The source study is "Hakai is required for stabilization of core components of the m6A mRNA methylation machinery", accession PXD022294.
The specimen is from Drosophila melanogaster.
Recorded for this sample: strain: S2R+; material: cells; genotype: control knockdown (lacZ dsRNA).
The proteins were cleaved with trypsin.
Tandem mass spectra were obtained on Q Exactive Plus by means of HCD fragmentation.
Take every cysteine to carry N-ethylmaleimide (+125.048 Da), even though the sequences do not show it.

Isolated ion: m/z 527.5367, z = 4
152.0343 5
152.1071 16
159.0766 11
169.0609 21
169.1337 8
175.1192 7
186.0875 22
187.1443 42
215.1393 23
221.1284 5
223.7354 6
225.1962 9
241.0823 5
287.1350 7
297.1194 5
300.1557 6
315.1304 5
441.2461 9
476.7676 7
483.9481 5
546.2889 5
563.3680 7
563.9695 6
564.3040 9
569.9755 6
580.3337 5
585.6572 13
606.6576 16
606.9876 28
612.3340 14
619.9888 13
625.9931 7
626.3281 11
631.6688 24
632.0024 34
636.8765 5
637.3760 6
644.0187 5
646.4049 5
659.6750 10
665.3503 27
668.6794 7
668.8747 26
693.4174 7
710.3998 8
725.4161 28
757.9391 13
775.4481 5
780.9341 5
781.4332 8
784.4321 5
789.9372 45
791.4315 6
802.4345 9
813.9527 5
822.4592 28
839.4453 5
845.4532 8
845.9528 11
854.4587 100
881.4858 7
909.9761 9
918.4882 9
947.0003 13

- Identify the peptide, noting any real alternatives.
  1. LTGQEELIRDLEM[+15.9949]FRLK - confident

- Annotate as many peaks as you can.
  y4 563.3680
y5 +M[+15.9949] 710.3998
y6 +E 839.4453
y7²⁺ +L 476.7676
y9²⁺ +RD 612.3340
y10²⁺ +I 668.8747
y11²⁺ +L 725.4161
y11³⁺ 483.9481
y12²⁺ +E 789.9372
y13²⁺ +E 854.4587
y13³⁺ 569.9755
y14²⁺ +Q 918.4882
y15²⁺ +G 947.0003
y15³⁺ 631.6688
y16³⁺ +T 665.3503
b2 +LT 215.1393
y5-CH4SO 646.4049
y6-CH4SO 775.4481
y9-CH4SO²⁺ 580.3337
y10-CH4SO²⁺ 636.8765
y11-CH4SO²⁺ 693.4174
y12-CH4SO²⁺ 757.9391
y12-H2O²⁺ 780.9341
y13-CH4SO²⁺ 822.4592
y13-H2O²⁺ 845.4532
y13-NH3²⁺ 845.9528
y14-NH3²⁺ 909.9761
b11-NH3²⁺ 626.3281
a2 187.1443
internal TG 159.0766
internal GQ 186.0875
internal TGQ 287.1350
internal GQE-H2O 297.1194
internal GQE 315.1304
y15³⁺ iso1 632.0024
y10-CH4SO²⁺ iso1 637.3760
y12-H2O²⁺ iso1 781.4332

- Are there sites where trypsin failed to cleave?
  No cut occurred after R9 and R15, so the count is 2.

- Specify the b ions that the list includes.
  b2.

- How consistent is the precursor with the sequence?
  The deviation from the calculated m/z of 527.5359 is +1.6 ppm.

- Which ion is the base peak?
  At m/z 854.4587 the ion is y13²⁺, which denotes the last 13 residues (EELIRDLEMFRLK), charge 2+.